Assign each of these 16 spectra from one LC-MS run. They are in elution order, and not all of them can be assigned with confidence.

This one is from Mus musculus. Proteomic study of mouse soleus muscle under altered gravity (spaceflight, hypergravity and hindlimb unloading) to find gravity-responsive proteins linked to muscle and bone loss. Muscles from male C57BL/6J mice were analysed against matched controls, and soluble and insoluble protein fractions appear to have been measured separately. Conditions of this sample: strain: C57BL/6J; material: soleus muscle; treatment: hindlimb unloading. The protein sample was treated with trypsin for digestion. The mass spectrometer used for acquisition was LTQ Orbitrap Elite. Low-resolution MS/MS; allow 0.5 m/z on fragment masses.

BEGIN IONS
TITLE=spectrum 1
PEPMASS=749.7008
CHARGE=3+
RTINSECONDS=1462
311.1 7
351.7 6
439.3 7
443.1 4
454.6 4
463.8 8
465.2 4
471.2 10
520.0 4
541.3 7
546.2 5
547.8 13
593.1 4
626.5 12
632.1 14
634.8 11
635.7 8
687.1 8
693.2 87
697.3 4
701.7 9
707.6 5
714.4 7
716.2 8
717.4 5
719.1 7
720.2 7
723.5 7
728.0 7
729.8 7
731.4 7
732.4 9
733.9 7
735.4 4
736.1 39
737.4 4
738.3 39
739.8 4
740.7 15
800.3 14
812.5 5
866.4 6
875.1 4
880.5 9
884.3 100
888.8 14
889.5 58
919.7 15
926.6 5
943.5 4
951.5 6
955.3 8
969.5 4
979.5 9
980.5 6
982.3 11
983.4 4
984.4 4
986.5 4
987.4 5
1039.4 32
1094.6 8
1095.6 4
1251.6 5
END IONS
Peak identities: no assignments
Hits: unidentified

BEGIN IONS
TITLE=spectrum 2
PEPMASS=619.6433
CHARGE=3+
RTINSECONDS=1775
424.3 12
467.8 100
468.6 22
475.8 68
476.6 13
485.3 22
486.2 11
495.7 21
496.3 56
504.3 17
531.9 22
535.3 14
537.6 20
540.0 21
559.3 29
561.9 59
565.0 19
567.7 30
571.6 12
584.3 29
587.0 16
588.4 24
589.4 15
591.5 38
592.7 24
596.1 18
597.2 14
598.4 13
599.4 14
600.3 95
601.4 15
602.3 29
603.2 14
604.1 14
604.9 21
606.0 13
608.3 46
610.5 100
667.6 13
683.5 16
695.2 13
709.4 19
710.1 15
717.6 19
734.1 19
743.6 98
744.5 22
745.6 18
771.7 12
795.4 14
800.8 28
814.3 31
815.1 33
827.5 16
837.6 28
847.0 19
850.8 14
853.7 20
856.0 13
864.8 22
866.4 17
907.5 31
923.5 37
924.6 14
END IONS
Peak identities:
837.6 → y9
467.8 → y10^2 +P
496.3 → y11^2 +G
531.9 → y12^2 +A
717.6 → y16^2
424.3 → b5
795.4 → b9
866.4 → b10 +A
923.5 → b11 +G
827.5 → b19^2
856.0 → b20^2 +G
924.6 → b11 M+1
Hits:
#1 VGPP(ox)GP(ox)SGNAGPP(ox)GPP(ox)GPVGK [25%]
#2 VGP(ox)P(ox)GPSGNAGPP(ox)GPP(ox)GPVGK [25%]
#3 other [50%]

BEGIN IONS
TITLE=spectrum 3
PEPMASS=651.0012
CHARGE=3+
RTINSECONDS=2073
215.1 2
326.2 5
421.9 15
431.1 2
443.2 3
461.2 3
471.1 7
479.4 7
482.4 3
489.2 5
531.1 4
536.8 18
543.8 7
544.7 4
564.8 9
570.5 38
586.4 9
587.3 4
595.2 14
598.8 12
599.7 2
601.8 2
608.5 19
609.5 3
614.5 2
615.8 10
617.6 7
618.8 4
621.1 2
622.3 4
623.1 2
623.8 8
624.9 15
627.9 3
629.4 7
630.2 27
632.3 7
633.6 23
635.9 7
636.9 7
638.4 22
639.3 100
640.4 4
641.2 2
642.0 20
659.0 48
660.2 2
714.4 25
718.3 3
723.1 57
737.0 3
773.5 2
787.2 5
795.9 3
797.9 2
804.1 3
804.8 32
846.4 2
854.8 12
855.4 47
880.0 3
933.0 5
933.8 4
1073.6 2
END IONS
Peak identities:
421.9 → y6^2
543.8 → y8^2 +ED
608.5 → y9^2 +E
659.0 → y10^2 +T
723.1 → y11^2 +Q
804.8 → y12^2 +Y
536.8 → y12^3
855.4 → y13^2 +T
570.5 → y13^3
633.6 → b10^2
326.2 → b3-H2O
718.3 → b6-H2O
215.1 → a2
Hits:
#1 ELTYQTEEDRK(cam)NVLR [35%]
#2 ELTYQTEED(cam)RKNVLR [30%]
#3 other [35%]

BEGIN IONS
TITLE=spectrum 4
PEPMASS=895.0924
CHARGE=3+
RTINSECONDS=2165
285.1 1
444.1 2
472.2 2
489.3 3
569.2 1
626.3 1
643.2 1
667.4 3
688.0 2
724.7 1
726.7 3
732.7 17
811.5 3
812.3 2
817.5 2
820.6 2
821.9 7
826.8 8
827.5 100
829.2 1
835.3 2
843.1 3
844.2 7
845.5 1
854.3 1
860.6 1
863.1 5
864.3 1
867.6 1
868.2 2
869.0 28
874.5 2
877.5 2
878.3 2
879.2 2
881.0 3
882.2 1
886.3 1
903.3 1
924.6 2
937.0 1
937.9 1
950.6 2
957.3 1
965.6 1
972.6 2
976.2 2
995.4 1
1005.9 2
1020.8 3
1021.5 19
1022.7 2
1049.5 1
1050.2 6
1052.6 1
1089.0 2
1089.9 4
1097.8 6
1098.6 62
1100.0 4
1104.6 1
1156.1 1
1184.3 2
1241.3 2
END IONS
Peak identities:
667.4 → y7
811.5 → y9 +GS
844.2 → y19^2
1021.5 → y23^2
732.7 → y25^3 +PG
827.5 → y28^3 +P(ox)GN
489.3 → b5
812.3 → y9 M+1
Hits:
#1 GFP(ox)GNPGPP(ox)GSP(ox)GAAGHQGAIGSP(ox)GPAGPR [35%]
#2 other [65%]

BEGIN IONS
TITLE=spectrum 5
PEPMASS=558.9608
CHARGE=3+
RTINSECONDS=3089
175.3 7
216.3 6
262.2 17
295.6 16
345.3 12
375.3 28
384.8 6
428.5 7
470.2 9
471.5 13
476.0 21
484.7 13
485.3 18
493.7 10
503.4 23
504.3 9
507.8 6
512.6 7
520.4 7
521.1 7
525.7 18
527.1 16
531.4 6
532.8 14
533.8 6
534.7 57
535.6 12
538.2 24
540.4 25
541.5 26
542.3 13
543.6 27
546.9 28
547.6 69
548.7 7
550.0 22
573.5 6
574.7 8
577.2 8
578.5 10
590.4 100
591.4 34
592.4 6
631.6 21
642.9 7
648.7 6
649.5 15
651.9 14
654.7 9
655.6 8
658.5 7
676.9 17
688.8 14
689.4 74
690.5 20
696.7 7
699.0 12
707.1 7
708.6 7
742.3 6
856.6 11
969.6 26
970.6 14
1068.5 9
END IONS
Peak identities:
175.3 → y1 +R
262.2 → y2 +S
375.3 → y3 +L
503.4 → y4 +Q
590.4 → y5 +S
689.4 → y6 +V
345.3 → y6^2
631.6 → y11^2
688.8 → y12^2 +D
543.6 → b9^2
969.6 → b8-NH3
493.7 → b8^2 or y9-H2O^2
504.3 → y4 M+1
591.4 → y5 M+1
690.5 → y6 M+1
970.6 → b8-NH3 M+1
Hits:
#1 (cam)-QLDEKDSLVSQLSR [60%]
#2 other [40%]

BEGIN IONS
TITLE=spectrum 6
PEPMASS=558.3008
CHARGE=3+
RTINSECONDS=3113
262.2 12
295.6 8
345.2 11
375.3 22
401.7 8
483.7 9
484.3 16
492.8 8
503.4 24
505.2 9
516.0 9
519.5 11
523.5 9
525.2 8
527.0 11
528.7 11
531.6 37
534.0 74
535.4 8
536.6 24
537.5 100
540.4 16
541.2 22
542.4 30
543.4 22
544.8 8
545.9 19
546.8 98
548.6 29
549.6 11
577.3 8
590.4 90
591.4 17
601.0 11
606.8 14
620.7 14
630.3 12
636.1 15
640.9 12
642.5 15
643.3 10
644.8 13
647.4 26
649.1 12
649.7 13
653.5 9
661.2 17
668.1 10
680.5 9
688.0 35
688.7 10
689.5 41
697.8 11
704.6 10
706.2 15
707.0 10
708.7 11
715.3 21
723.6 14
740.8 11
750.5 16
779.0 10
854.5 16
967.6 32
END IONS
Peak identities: no assignments
Hits: not identified

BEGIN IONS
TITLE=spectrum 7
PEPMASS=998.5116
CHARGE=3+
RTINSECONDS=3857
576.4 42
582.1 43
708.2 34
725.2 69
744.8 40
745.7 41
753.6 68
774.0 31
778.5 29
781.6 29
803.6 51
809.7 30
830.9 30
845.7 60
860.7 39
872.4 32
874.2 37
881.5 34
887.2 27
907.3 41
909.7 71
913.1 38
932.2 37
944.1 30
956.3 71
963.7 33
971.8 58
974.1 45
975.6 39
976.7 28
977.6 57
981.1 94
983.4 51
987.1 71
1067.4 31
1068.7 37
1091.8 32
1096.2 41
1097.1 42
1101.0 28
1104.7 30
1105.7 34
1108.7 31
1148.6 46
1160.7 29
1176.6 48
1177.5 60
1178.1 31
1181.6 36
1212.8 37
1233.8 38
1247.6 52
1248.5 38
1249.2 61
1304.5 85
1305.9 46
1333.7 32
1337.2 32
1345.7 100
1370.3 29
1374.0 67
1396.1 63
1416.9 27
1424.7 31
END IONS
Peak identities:
576.4 → y5
803.6 → y7 +KV
1176.6 → y10 +EED
1247.6 → y11 +A
830.9 → y14^2 +D(cam)LQ
1108.7 → y19^2
1177.5 → y20^2 +H
1212.8 → y21^2 +A
778.5 → b7
1105.7 → b10 +QQA
1333.7 → b12 +LD
753.6 → b13^2 +D(cam)
809.7 → b14^2 +L
874.2 → b15^2 +Q
909.7 → b16^2 +A
974.1 → b17^2 +E
1096.2 → b19^2 +ED
1374.0 → b24^2
1248.5 → y11 M+1
Hits:
#1 KALQEAHQQALDD(cam)LQAEEDKVNTLTK [40%]
#2 KALQEAHQQALDDLQAEEDK(cam)VNTLTK [15%]
#3 KALQEAHQQALDDLQAEED(cam)KVNTLTK [10%]
#4 other [35%]

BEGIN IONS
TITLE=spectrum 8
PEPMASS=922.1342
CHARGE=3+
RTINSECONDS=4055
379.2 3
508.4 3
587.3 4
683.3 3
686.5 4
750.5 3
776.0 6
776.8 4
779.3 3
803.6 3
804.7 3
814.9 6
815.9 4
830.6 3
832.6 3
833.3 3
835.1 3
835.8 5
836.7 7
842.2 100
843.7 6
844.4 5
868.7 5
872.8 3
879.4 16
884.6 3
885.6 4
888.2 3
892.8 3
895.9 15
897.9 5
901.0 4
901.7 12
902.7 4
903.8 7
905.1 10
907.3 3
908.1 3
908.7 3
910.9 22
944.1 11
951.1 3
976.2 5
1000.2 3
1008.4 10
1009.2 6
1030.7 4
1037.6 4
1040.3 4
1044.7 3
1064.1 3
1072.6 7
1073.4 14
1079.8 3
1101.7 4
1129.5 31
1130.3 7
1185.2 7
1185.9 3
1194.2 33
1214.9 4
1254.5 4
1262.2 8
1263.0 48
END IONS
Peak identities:
587.3 → y4
686.5 → y5 +V
901.7 → y7 +SQ
1030.7 → y8 +E
1101.7 → y9 +A
1214.9 → y10 +I
843.7 → y14^2
908.1 → y15^2 +E
1008.4 → y17^2 +EA
1072.6 → y18^2 +E
1129.5 → y19^2 +L
842.2 → y21^3 +HE
379.2 → b3 +IQH
508.4 → b4 +E
750.5 → b6 +LE
879.4 → b7 +E
776.0 → b13^2
832.6 → b14^2 +I
976.2 → b17^2 +AES
902.7 → y7 M+1
Hits:
#1 IQHELEEAEERADIAESQVNK(cam)LR [35%]
#2 LQHELEEAEERADIAESQVNK(cam)LR [35%]
#3 other [30%]

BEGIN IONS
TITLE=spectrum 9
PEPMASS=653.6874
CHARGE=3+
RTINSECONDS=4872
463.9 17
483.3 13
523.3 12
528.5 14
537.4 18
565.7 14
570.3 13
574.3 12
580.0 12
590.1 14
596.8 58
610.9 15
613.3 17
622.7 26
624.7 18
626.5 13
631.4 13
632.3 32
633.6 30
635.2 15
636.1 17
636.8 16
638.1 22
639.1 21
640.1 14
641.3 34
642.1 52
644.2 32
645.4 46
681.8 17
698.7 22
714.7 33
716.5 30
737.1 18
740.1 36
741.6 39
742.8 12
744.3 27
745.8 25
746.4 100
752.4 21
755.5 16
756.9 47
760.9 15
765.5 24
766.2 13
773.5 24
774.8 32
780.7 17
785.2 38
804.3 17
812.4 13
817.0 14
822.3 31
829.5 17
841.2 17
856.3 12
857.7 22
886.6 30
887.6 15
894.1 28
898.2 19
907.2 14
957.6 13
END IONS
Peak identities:
716.5 → y6
829.5 → y7 +L
886.6 → y8 +G
957.6 → y9 +A
613.3 → b5
537.4 → b9^2
857.7 → b15^2
907.2 → b16^2 +V
887.6 → y8 M+1
Hits:
#1 (cam)-VKNLTEEMAGLDEIIVK [35%]
#2 VK(cam)NLTEEMAGLDEIIVK [15%]
#3 VKNLTEEM(cam)AGLDEIIVK [10%]
#4 other [40%]

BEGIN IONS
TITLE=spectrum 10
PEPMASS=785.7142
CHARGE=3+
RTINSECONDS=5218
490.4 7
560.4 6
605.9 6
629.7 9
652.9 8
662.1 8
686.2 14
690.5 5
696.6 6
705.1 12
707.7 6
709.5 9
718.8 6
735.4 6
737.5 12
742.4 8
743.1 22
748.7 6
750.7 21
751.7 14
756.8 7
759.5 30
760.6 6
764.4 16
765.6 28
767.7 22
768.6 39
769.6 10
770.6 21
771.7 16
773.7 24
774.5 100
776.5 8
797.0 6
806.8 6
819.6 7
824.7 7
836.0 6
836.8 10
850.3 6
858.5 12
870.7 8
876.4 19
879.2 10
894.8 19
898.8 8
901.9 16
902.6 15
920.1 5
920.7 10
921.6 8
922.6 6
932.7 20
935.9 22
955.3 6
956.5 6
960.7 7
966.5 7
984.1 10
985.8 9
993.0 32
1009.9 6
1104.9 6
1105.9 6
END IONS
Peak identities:
690.5 → y7
819.6 → y8 +E
920.7 → y9 +T
629.7 → y12^2 +SD(na)L
686.2 → y13^2 +I
750.7 → y14^2 +E
879.2 → y16^2 +QE
935.9 → y17^2 +L
662.1 → b11^2
768.6 → b13^2 +LT
709.5 → b12-H2O^2 or b6-H2O
Hits:
#1 ENKNLQEEISDLTEQLGSTGK and a sodium ion in place of a proton (+21.982 Da), position not fixed by the fragments [90%]

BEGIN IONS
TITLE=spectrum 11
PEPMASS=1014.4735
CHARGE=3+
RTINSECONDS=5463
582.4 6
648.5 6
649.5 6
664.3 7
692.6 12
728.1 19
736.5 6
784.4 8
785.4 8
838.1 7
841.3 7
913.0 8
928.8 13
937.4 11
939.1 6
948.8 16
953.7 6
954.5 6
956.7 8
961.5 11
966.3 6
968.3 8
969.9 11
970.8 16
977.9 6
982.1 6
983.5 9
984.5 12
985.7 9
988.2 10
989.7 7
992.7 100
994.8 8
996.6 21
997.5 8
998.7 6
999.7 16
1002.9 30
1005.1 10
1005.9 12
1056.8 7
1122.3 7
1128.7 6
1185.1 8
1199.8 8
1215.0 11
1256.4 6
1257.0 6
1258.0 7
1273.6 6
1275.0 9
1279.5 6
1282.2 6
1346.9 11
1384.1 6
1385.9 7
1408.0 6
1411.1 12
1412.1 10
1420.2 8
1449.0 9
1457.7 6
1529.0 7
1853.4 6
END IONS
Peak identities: no assignments
Hits: no confident match

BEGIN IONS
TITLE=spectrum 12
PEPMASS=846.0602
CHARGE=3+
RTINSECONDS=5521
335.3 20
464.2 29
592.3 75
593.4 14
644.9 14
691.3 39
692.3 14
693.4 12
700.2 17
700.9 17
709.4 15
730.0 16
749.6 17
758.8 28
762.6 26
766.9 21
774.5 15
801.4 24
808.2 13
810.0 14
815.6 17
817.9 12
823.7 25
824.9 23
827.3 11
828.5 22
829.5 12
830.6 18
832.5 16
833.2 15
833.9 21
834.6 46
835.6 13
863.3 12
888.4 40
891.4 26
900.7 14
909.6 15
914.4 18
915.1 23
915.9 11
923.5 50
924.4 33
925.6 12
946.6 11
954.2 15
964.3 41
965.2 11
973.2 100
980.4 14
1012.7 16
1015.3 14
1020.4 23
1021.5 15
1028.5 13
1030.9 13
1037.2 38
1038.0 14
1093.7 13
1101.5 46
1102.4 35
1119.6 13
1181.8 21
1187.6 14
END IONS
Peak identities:
335.3 → y2 +C(cam)R
464.2 → y3 +E
592.3 → y4 +Q
691.3 → y5 +V
891.4 → y7 +EA
1020.4 → y8 +E
1119.6 → y9 +V
946.6 → b8
1187.6 → b10 +LQ
644.9 → b11^2 +T
709.4 → b12^2 +E
758.8 → b13^2 +V
823.7 → b14^2 +E
923.5 → b16^2 +EA
973.2 → b17^2 +V
1037.2 → b18^2 +Q
1101.5 → b19^2 +E
1181.8 → b20^2 +C(cam)
801.4 → b7-NH3
593.4 → y4 M+1
692.3 → y5 M+1
1021.5 → y8 M+1
Hits:
#1 (cam)-KMDADLSQLQTEVEEAVQEC(cam)R [25%]
#2 K(cam)MDADLSQLQTEVEEAVQEC(cam)R [15%]
#3 KMDAD(cam)LSQLQTEVEEAVQEC(cam)R [10%]
#4 KMD(cam)ADLSQLQTEVEEAVQEC(cam)R [10%]
#5 other [40%]

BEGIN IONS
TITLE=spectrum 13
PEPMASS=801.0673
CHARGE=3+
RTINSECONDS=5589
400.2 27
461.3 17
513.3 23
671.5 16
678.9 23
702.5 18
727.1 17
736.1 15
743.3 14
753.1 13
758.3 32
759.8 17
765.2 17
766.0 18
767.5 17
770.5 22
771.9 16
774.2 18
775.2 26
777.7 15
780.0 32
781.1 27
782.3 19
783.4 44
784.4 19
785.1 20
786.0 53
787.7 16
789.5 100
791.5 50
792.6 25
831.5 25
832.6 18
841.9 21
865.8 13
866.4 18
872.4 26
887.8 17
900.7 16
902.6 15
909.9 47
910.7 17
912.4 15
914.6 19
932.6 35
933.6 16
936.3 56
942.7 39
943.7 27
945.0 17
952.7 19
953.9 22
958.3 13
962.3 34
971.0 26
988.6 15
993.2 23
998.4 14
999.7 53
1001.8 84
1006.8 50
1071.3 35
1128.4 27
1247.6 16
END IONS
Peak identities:
461.3 → y5
702.5 → y7 +QI
831.5 → y8 +E
932.6 → y9 +T
1247.6 → y12 +SDL
912.4 → b7
678.9 → b11^2
786.0 → b13^2 +LT
971.0 → b16^2 +EQI
1006.8 → b17^2 +A
1071.3 → b18^2 +E
1128.4 → b20^2 +GG
767.5 → b6-NH3
914.6 → b15^2 or y9-H2O
933.6 → y9 M+1
Hits:
#1 (cam)-ENKNLQQEISDLTEQIAEGGK [30%]
#2 ENK(cam)NLQQEISDLTEQIAEGGK [25%]
#3 E(cam)NKNLQQEISDLTEQIAEGGK [15%]
#4 other [30%]

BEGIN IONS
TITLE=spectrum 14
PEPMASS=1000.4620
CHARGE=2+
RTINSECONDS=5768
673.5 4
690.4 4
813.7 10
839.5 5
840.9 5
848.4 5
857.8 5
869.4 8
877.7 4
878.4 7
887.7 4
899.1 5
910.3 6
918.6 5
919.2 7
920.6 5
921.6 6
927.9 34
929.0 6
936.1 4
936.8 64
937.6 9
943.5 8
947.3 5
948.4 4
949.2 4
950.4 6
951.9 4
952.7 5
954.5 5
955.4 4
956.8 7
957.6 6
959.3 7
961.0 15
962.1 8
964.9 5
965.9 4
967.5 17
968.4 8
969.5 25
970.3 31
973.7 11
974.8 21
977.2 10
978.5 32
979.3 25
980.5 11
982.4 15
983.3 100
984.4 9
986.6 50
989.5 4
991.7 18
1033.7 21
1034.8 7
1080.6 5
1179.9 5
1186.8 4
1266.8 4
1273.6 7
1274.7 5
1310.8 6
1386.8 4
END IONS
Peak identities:
690.4 → y7
920.6 → y9 +TE
1033.7 → y10 +L
1273.6 → y12 +SD(ca)
1386.8 → y13 +I
967.5 → b8
1080.6 → b9 +L
673.5 → y7-NH3
950.4 → b8-NH3
991.7 → prec-H2O^2
968.4 → b8 M+1
1034.8 → y10 M+1
1274.7 → y12 M+1
Hits:
#1 NLQEEISDLTEQLGSTGK + a calcium ion in place of two protons (+37.947 Da) (site open) [40%]
#2 other [60%]

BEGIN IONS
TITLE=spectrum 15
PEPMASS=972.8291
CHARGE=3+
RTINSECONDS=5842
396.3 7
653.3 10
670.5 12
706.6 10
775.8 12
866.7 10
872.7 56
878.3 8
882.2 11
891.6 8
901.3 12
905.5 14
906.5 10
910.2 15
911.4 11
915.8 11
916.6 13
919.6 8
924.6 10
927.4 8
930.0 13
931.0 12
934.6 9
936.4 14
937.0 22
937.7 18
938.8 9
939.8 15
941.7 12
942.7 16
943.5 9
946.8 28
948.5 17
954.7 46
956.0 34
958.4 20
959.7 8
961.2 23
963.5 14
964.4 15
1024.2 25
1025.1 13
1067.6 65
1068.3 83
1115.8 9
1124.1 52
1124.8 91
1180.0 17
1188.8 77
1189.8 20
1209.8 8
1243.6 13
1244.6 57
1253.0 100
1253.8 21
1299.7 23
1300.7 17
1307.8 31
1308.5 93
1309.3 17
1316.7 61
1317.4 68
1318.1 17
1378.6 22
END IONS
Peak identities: no assignments
Hits: unknown

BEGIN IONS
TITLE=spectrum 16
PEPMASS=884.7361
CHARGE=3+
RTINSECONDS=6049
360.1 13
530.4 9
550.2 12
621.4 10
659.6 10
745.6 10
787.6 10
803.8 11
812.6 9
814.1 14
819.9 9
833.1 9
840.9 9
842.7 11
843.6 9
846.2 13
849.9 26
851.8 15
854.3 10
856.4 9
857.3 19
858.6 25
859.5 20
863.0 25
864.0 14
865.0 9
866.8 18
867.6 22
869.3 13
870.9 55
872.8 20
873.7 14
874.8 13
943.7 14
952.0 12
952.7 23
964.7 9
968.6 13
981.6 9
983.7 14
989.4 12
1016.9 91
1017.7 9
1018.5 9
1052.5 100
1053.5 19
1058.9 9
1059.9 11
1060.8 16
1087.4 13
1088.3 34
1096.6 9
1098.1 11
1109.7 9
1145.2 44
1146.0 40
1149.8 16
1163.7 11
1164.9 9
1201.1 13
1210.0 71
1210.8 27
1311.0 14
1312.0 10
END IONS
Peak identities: no assignments
Hits: no peptide assigned